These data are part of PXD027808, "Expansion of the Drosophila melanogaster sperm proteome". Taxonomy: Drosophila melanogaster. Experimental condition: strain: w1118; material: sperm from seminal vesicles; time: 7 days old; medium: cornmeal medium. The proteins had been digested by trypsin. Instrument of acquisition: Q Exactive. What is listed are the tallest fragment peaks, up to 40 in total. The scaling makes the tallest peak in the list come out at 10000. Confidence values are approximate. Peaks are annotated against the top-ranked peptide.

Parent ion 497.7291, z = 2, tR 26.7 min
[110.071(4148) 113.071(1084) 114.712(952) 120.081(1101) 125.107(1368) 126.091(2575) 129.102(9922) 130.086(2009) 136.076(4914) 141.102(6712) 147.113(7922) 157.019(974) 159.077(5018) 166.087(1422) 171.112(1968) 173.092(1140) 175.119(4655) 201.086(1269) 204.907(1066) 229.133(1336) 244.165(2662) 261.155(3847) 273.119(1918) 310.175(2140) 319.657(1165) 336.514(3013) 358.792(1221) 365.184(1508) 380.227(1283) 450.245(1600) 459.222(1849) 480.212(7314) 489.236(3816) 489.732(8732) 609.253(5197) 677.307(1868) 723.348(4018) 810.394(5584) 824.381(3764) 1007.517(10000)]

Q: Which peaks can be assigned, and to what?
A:
- y1 +K, 147.11
- y3 +M(ox)A, 365.18
- y4 +D, 480.21
- y5 +E, 609.25
- b2 +TG, 159.08
- b3 +N, 273.12
- y1-H2O, 129.10
- y1-NH3, 130.09

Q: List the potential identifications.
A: TGNLEDM(ox)AK (99%)

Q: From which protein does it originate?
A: Dynein-1, subspecies f (Dhc98D, Q9VAV5), residues 3831 to 3839; it is shared, with other genes numbering 1.

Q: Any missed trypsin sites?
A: None present.

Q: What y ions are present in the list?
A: y1, y3, y4 and y5.